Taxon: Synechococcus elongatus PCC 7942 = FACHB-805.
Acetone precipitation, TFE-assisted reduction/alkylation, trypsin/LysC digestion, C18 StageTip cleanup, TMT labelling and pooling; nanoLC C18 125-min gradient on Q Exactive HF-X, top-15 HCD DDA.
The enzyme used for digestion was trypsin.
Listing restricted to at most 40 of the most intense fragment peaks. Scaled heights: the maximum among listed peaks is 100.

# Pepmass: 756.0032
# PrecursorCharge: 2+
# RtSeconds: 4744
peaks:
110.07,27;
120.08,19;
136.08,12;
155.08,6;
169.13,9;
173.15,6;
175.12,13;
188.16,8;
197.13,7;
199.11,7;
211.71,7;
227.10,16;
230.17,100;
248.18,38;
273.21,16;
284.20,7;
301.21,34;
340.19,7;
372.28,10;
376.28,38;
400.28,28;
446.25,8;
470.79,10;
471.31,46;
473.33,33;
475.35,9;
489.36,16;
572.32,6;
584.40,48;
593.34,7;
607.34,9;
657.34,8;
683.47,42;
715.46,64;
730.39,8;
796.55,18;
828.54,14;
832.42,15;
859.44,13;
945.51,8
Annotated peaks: 376.28 -> y1 +K(+229.16), 489.36 -> y2 +L, 715.46 -> y4 +PE, 828.54 -> y5 +I, 301.21 -> b1 +(+229.16)-A, 400.28 -> b2 +V, 471.31 -> b3 +A, 584.40 -> b4 +L, 683.47 -> b5 +V, 796.55 -> b6 +I, 273.21 -> a1, 372.28 -> a2, 199.11 -> internal PE-CO, 227.10 -> internal PE, 284.20 -> internal VAL, 340.19 -> internal IPE, 230.17 -> intact tag
Match: (+229.16)-AVALVIPELK(+229.16)
Est. probability: 99%
Mods: a TMT 6/10/11-plex tag on the N-terminus and a TMT 6/10/11-plex tag on K10 | Elemental formula: C66[13C]8H129N13[15N]2O17 | Calculated monoisotopic mass: 1509.9900 Da | Precursor error: +1.2 ppm | Share of listed intensity explained: 64% | Cleavages seen: 8 of 9 | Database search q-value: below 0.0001 | Order not fixed by the main ion series: P7-E8